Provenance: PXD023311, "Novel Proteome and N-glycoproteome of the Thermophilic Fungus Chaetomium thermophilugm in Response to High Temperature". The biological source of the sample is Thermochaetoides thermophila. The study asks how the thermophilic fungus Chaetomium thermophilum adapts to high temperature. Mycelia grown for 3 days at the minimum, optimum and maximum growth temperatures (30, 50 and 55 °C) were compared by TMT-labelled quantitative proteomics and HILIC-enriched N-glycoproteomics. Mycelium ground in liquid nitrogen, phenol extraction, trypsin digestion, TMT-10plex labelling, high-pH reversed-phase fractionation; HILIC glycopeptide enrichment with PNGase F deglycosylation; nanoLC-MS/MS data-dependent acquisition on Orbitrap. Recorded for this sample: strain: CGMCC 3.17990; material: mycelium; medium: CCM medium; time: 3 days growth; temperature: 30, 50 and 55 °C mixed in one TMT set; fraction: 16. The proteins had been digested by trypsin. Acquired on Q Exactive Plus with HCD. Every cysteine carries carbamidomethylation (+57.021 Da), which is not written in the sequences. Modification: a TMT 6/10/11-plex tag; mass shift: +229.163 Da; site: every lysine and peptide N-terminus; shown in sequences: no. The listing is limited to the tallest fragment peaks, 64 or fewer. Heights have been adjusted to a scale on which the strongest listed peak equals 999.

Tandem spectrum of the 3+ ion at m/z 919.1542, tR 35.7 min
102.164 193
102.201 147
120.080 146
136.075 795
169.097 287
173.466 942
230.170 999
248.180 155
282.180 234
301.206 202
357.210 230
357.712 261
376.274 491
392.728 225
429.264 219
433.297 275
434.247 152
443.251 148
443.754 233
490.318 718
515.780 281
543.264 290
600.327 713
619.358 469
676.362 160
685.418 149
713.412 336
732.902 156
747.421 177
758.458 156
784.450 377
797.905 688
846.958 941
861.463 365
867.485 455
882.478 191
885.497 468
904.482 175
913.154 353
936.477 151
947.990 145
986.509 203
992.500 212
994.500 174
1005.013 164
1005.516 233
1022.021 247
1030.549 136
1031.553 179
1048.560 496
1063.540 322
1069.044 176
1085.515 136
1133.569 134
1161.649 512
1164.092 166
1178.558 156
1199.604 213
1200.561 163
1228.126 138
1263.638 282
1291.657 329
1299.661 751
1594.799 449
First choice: AGAGNIATYLPAILDAMNQEGGK with a sodium ion in place of a proton (+21.982 Da) (unlocalised) [strong, 90%]
From protein: Putative TATA binding protein interacting protein (CTHT_0027780, G0S784) | Location: 995-1017 | Observed mass: 2754.441 Da
Fragment matches:
y1: 376.274
y2: 433.297
y3: 490.318
y4: 619.358
y5: 747.421
y6: 861.463
y7: 992.500
y8: 1063.540
y9: 1200.561
y13: 1594.799
y13(2+): 797.905
y16(2+): 986.509
y17(2+): 1022.021
y20(2+): 1164.092
y21(2+): 1199.604
y22(2+): 1228.126
b1: 301.206
b3: 429.264
b5: 600.327
b6: 713.412
b7: 784.450
b8: 885.497
b9: 1048.560
b10: 1161.649
b8-18: 867.485
b9-18: 1030.549
a6: 685.418
parent-18(3+): 913.154
int(PA): 169.097
int(LPA): 282.180
Imm-Y: 136.075
tag ion: 230.170